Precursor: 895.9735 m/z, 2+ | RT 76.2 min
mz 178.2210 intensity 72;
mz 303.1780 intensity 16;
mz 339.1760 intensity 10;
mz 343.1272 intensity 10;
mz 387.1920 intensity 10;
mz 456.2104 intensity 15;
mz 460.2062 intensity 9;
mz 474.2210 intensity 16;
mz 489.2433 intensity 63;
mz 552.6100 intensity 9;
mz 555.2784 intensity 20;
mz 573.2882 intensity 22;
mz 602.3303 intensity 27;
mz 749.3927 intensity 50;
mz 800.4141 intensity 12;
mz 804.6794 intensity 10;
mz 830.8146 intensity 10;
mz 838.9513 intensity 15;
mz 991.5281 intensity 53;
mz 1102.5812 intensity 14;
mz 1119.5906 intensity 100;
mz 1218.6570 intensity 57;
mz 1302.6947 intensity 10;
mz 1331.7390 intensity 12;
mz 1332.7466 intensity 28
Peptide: VSGSELVQK[+114.0429]FIGEGAR, 99%
Modified residues: a diglycine remnant of ubiquitin on K9
Chemical formula: C77H127N23O26
Mass error: +0.1 ppm
Explained intensity: 68%
Bond coverage: 8 of 15
Protein: 26S proteasome regulatory subunit 8 (PSMC5, P62195)
Residues the ladder does not order: V1-E5, G12-E13, G14-R16
Marked peaks:
- 1119.5906: y9+
- 489.2433: y5+
- 1218.6570: y10+
- 991.5281: y8+
- 749.3927: y7+
- 602.3303: y6+
- 573.2882: b6+
- 555.2784: b6-H2O+
- 303.1780: y3+
- 800.4141: b8+
- 1331.7390: y11+
- 1302.6947: b11+
- 460.2062: b5+

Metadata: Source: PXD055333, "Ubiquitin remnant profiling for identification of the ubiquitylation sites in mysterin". Sample organism: Homo sapiens. Protease for the digest: trypsin. Setup: Orbitrap Fusion Lumos, HCD.